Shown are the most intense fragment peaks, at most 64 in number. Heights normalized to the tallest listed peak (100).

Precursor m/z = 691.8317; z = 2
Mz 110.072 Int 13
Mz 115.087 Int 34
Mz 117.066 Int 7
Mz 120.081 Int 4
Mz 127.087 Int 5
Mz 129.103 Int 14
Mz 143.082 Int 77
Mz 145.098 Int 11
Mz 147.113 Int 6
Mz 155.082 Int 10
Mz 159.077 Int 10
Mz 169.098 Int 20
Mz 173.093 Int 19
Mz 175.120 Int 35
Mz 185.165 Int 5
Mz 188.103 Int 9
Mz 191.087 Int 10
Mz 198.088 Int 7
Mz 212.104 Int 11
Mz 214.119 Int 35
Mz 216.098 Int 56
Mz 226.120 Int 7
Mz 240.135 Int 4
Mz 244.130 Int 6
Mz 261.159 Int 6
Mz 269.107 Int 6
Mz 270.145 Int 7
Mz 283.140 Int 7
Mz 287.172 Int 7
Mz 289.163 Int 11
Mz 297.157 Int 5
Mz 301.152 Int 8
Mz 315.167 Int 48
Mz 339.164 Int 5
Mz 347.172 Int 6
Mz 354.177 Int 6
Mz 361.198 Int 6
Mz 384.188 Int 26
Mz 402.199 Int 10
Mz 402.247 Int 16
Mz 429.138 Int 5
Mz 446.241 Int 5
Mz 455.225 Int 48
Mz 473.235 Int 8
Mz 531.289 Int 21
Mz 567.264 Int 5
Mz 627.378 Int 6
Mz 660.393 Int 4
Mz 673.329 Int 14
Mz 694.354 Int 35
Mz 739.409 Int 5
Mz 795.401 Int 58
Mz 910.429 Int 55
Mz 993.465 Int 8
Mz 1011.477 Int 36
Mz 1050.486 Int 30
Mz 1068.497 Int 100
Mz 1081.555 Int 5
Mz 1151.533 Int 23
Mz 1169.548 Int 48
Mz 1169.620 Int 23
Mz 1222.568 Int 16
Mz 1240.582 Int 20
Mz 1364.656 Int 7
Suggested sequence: AAATGTDTYELNR
ID confidence: confident
Calculated monoisotopic mass: 1381.6474 Da
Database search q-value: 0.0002
Protein match: FeS cluster assembly protein SufD (sufD, A0ABY3Z9H1)
Location: 291-303
Species: Streptomyces rimosus
Measured neutral mass: 1381.649 Da
Stretches of unproven order: none
Explained peaks: a2+ = 115.087 | b2+ = 143.082 | int(AT-CO) = 145.098 | int(AT-H2O) = 155.082 | int(TG) = 159.077 | int(AT) = 173.093 | y1+ = 175.120 | b3+ = 214.119 | int(AAT-H2O) = 226.120 | int(AAT) = 244.130 | a4+ = 287.172 | y2+ = 289.163 | b4-H2O+ = 297.157 | int(AATG) = 301.152 | b4+ = 315.167 | b5-H2O+ = 354.177 | y3+ = 402.247 | b6-H2O+ = 455.225 | b6+ = 473.235 | y4+ = 531.289 | y5+ = 694.354 | y6+ = 795.401 | y7+ = 910.429 | y8-H2O+ = 993.465 | y8+ = 1011.477 | y9-H2O+ = 1050.486 | y9+ = 1068.497 | y10-H2O+ = 1151.533 | y10+ = 1169.548 | y11-H2O+ = 1222.568 | y11+ = 1240.582

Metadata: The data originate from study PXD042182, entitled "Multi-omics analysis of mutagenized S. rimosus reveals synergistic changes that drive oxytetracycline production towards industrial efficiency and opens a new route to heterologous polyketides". This one is from Streptomyces rimosus subsp. rimosus. Recorded for this sample: material: cells. Enzyme: trypsin. Instrument: Q Exactive HF. Fragment m/z values are singly charged equivalents where a charge could be assigned, and as recorded otherwise.